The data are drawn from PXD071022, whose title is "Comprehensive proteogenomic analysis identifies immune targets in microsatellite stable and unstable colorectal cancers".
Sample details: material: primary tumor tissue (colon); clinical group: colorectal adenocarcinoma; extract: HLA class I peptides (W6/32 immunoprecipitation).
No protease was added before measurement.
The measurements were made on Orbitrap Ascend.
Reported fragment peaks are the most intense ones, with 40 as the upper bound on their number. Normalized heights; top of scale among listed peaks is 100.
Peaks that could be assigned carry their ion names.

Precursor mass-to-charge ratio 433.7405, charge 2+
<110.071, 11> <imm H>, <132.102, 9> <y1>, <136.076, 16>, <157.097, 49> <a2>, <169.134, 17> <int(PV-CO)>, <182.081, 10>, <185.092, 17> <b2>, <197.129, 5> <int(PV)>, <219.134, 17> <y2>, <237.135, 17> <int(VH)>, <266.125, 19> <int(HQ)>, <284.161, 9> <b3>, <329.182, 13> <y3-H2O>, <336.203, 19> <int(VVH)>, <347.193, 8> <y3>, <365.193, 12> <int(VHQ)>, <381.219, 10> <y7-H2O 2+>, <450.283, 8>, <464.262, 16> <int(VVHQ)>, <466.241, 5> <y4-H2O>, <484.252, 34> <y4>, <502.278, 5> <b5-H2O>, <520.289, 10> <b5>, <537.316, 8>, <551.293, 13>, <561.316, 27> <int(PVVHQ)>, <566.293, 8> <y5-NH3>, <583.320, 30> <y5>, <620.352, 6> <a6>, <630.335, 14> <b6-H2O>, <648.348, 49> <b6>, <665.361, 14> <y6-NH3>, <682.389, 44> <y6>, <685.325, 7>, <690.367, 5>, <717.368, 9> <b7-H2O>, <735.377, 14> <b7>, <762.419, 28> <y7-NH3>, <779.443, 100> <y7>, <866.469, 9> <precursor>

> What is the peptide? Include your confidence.
SPVVHQSL (0.99)

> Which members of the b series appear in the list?
b2, b3, b5, b6 and b7.

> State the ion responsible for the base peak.
The peak at m/z 779.443 comes from y7, that is, the last 7 residues (PVVHQSL), charge 1+.